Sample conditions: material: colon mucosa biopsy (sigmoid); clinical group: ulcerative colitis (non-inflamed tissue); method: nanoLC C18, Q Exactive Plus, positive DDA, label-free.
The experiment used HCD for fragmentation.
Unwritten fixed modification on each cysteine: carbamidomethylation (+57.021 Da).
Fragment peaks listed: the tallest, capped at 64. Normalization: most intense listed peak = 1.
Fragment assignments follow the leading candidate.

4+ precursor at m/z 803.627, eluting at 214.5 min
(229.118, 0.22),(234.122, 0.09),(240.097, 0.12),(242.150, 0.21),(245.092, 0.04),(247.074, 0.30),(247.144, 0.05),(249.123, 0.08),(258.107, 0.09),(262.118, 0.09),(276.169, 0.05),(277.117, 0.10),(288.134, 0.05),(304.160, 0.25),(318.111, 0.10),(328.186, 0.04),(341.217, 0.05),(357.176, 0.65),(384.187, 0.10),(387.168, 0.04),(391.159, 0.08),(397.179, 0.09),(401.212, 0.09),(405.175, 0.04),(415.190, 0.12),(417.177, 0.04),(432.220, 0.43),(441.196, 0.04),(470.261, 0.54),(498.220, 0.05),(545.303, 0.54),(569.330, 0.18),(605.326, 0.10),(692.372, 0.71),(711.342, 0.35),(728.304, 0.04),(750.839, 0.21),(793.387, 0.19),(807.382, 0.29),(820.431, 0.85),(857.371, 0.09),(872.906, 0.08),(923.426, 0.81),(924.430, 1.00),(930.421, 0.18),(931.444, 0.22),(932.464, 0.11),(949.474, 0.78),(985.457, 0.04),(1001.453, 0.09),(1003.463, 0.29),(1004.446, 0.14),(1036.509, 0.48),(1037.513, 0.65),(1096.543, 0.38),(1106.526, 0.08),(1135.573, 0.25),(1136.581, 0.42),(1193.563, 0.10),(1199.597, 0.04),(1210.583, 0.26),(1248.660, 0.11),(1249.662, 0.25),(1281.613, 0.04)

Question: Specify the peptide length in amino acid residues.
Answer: It contains 27 residues.

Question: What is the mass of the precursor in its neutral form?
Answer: Multiplying (m/z − 1.00728) by 4 gives a neutral mass of 3210.479 Da.

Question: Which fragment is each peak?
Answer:
234.122	NF-CO internal
240.097	EQ-H2O internal
242.150	LQ internal
247.074	MD internal
249.123	FT internal
258.107	EQ internal
262.118	NF internal
276.169	b2
277.117	FE internal
304.160	y2
318.111	MDA internal
387.168	FEQ-H2O internal
391.159	NFE internal
405.175	FEQ internal
415.190	y3-NH3
417.177	DGIM internal
432.220	y3
441.196	PVED internal
498.220	PVEDG internal
545.303	y4
605.326	b5
692.372	y5
750.839	b13 2+
807.382	b14 2+
820.431	y6
872.906	b15 2+
930.421	b16 2+
949.474	y7
985.457	b8-H2O
1001.453	b18 2+
1003.463	b8
1096.543	y8
1193.563	y9-NH3
1199.597	b10
1210.583	y9
1281.613	y10

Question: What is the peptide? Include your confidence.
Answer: KFTLDCTHPVEDGIMDAANFEQFLQER, 99%
Looks chimeric with: DLQLVLPDYFPER, 2+, precursor 802.92. Ions: b2 229.118, b3 357.176, y3 401.212, b4 470.261, b5 569.330, y5 711.342, y7 923.426, y8 1036.509, y9 1135.573, y10 1248.660